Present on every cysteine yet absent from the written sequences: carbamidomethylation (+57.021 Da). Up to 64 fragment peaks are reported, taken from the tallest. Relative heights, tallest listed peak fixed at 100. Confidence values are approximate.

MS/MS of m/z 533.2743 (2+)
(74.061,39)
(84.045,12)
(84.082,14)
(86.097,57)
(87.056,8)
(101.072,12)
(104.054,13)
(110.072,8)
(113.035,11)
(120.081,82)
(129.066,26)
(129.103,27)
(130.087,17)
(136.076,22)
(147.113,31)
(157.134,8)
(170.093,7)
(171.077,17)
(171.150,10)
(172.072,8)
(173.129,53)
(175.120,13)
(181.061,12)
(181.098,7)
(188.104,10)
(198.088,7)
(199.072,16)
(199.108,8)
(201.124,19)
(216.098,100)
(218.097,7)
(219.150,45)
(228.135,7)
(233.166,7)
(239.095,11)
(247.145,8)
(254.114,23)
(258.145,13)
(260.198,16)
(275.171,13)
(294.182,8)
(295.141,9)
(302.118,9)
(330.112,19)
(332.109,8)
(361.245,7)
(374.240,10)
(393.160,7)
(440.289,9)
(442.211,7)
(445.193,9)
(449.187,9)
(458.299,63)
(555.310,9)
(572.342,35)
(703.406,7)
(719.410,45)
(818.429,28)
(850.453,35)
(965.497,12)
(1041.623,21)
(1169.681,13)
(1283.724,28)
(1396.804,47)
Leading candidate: TNMFNPTIK
Match confidence: very strong
Elemental formula: C47H76N12O14S
Theoretical neutral mass: 1064.5325 Da
Precursor error: +1.5 ppm
Explained intensity: 53%
Protein match: Eukaryotic translation initiation factor 3 subunit L (SMACR_00095, A0A8S8ZTP2)
Order not fixed by the main ion series: T1-N2
What each peak is: {"147.113": "y1", "260.198": "y2", "361.245": "y3", "458.299": "y4", "572.342": "y5", "719.410": "y6", "850.453": "y7", "216.098": "b2", "129.103": "y1-H2O", "130.087": "y1-NH3", "440.289": "y4-H2O", "555.310": "y5-NH3", "198.088": "b2-H2O", "199.072": "b2-NH3", "330.112": "b3-NH3", "74.061": "a1", "188.104": "a2", "181.098": "int(PT-H2O)", "199.108": "int(PT)", "393.160": "int(NMF)", "84.082": "K-NH3 immonium", "86.097": "L/I immonium", "87.056": "N immonium", "104.054": "M immonium", "120.081": "F immonium"}

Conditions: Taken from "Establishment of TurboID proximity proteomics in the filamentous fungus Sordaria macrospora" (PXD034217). Species: Sordaria macrospora. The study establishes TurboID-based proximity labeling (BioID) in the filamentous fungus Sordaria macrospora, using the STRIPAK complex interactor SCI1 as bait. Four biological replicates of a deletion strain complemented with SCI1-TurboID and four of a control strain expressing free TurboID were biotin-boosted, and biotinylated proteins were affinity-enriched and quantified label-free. Sample details: material: mycelium; medium: Sordaria Westergaard's medium with 50 nM biotin and 40 mg/L arginine; time: 4 days growth; treatment: biotin boost 10 µM, 30 min; extract: biotin affinity purification (Strep-Tactin). The digestion used trypsin. The data come from Q Exactive HF. Fragments with a clear isotope pattern were recalculated as singly charged ions.